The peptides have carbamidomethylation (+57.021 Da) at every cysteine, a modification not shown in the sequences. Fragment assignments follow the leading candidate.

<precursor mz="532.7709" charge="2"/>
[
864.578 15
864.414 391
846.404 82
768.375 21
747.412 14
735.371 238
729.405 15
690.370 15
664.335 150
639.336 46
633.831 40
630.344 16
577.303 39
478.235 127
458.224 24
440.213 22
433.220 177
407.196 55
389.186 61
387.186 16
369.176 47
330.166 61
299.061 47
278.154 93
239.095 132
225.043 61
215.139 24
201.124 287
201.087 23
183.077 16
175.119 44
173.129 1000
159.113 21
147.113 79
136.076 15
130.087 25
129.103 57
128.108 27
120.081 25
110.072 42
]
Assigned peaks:
m/z 129.103: y1-H2O
m/z 130.087: y1-NH3
m/z 147.113: y1
m/z 173.129: a2
m/z 183.077: internal-EA-H2O
m/z 201.087: internal-EA
m/z 201.124: b2
m/z 278.154: y2
m/z 330.166: b3
m/z 387.186: internal-EASV
m/z 389.186: y3-H2O
m/z 407.196: y3
m/z 478.235: y4
m/z 577.303: y5
m/z 664.335: y6
m/z 735.371: y7
m/z 846.404: y8-H2O
m/z 864.414: y8
Best candidate: SLEASVAEMK
Reliability: 0.99
Modifications: none
Elemental formula: C44H77N11O17S
Calculated mass: 1063.5220 Da
Precursor error: +5.0 ppm
Matched intensity: 76%
Cleavages seen: 8 of 9
Protein match: Kinetochore-associated protein DSN1 homolog (DSN1, Q9H410)
Observed mass: 1063.527 Da

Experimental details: The sample was prepared from Homo sapiens. Fragmentation = HCD.